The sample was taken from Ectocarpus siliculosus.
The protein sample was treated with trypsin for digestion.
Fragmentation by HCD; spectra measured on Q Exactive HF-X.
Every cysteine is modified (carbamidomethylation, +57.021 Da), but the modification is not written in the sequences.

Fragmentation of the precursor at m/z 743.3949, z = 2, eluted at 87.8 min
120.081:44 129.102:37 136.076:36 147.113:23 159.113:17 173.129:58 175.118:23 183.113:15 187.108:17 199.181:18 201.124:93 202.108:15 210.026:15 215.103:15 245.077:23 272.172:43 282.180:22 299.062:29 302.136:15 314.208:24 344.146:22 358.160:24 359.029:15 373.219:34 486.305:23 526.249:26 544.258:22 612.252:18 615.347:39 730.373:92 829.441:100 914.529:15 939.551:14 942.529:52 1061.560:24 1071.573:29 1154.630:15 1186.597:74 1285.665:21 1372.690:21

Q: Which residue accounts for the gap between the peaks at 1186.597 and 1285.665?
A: The observed gap, 99.068, agrees with the residue mass of valine (V), 99.068.

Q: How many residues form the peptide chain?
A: Peptide length = 13 residues.

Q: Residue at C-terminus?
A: R (arginine).

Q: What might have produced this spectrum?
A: ISVDELVDEITPR
Match confidence: 99%

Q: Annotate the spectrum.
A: y1 175.118, y2 272.172, y3 373.219, y4 486.305, y5 615.347, y6 730.373, y7 829.441, y8 942.529, y9 1071.573, y10 1186.597, y11 1285.665, y12 1372.690, b2 201.124, b5 544.258, b2-H2O 183.113, b3-H2O 282.180, b5-H2O 526.249, a2 173.129, int(SV-CO) 159.113, int(SV) 187.108, int(VD) 215.103, int(DE) 245.077, int(SVD) 302.136, int(VDE) 344.146, int(DEL) 358.160